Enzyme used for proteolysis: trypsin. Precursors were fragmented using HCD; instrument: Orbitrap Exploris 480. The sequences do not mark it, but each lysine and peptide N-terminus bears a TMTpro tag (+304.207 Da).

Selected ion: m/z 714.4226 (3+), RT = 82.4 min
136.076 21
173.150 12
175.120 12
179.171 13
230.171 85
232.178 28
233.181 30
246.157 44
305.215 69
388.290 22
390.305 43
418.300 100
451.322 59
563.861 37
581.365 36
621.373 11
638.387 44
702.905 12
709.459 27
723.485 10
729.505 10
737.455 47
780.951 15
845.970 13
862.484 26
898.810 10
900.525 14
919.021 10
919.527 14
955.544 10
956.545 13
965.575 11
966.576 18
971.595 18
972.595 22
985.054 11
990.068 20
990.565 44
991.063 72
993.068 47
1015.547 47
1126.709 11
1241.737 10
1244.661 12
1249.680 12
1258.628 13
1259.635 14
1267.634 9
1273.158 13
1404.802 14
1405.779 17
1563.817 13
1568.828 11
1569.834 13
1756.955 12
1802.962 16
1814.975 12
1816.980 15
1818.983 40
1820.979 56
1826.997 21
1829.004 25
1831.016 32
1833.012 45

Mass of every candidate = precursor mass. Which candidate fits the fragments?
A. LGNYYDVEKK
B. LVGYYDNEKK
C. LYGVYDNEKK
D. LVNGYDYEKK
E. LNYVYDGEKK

The answer is C, LYGVYDNEKK.

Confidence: 0.99
Ion assignments: 451.322 y1, 1126.709 y4, 563.861 y4 2+, 1241.737 y5, 621.373 y5 2+, 1404.802 y6, 702.905 y6 2+, 780.951 y8 2+, 862.484 y9 2+, 418.300 b1, 581.365 b2, 638.387 b3, 737.455 b4, 900.525 b5, 1015.547 b6, 1258.628 b8, 845.970 b9 2+, 390.305 a1, 709.459 a4, 136.076 imm. Y, 305.215 intact tag, 1259.635 b8 isotope